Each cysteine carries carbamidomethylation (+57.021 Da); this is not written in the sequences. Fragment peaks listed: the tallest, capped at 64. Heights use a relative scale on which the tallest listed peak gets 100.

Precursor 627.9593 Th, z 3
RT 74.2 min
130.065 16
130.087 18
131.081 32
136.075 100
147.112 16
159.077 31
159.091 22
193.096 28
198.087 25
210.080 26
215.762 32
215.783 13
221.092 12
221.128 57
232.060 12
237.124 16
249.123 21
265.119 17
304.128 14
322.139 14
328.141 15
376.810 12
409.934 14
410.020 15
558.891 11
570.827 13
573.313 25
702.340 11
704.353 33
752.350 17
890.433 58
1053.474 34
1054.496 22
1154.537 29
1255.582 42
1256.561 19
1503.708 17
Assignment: ASGYTFTTYWMHW(kyn)VK
Posterior probability: 0.85
Lower-ranked matches: another sequence or form (prob. 0.15)
Chemical formula: C90H120N20O23S | Precursor mass error: +0.3 ppm | Matched intensity: 73% | Cleavages seen: 8 of 14 | Species: Mus musculus | Measured neutral mass: 1880.856 Da | Residues the ladder does not order: A1-S2, G3-Y4, T5-F6, T8-Y9, H12-V14
Interpreted peaks: 130.09 = y1-NH3 | 131.08 = a2 | 136.08 = imm(Y) | 147.11 = y1 | 159.08 = b2 | 159.09 = imm(W) | 193.10 = int(GY-CO) | 198.09 = b3-H2O | 221.09 = int(GY) | 221.13 = int(TF-CO) | 237.12 = int(YT-CO) | 249.12 = int(TF) | 265.12 = int(YT) | 304.13 = int(GYT-H2O) | 322.14 = int(GYT) | 328.14 = int(HW(kyn)) | 573.31 = y4 | 704.35 = y5 | 752.35 = y11^2+ | 890.43 = y6 | 1154.54 = y8 | 1255.58 = y9 | 1503.71 = y11

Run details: Derived from Mus musculus. The digestion used trypsin. Instrument: Q Exactive HF (fragmentation by HCD).